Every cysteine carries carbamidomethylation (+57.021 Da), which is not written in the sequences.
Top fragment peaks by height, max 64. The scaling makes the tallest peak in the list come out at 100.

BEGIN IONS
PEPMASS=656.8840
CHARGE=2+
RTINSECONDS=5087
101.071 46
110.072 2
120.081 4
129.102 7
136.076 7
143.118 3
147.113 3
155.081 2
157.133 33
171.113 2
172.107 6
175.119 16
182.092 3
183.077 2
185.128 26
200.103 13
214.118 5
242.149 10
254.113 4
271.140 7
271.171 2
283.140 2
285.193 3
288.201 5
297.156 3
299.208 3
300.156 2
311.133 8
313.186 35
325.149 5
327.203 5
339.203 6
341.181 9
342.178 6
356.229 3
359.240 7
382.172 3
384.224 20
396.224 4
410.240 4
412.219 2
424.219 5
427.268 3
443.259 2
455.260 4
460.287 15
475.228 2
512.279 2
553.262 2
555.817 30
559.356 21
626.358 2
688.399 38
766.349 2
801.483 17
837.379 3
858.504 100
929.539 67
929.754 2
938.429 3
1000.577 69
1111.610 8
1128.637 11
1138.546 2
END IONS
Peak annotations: 101.071 is Q immonium, 143.118 is internal-GL-CO, 157.133 is a2, 171.113 is internal-GL, 172.107 is internal-QA-CO, 175.119 is y1, 185.128 is b2, 200.103 is internal-QA, 242.149 is internal-LQ, 271.140 is internal-QAA, 285.193 is a3, 288.201 is y2, 300.156 is internal-GLE, 313.186 is b3, 356.229 is a4, 359.240 is y3, 384.224 is b4, 427.268 is a5, 443.259 is y4-NH3, 455.260 is b5, 460.287 is y4, 512.279 is b6, 555.817 is y11-H2O++, 559.356 is y5, 688.399 is y6, 801.483 is y7, 858.504 is y8, 929.539 is y9, 1000.577 is y10, 1111.610 is y11-NH3, 1128.637 is y11
Match: ALQAAGLEVTAIR (prob. 0.99)
PTMs: none
Chemical formula: C57H101N17O18
Theoretical neutral mass: 1311.7510 Da
Precursor mass error: +1.8 ppm
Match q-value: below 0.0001
From protein: Small ribosomal subunit protein uS11 (rpsK, A0ABN3ZL78)
Protein's organism: Bacillus atrophaeus
Measured neutral mass: 1311.753 Da
Residues the ladder does not order: A1-L2

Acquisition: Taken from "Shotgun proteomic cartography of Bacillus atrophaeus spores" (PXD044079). The analysed material came from Bacillus atrophaeus ATCC 9372. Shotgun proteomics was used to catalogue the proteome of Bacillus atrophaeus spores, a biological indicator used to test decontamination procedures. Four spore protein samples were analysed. Proteins were subjected to digestion with trypsin. Recorded on Q Exactive HF.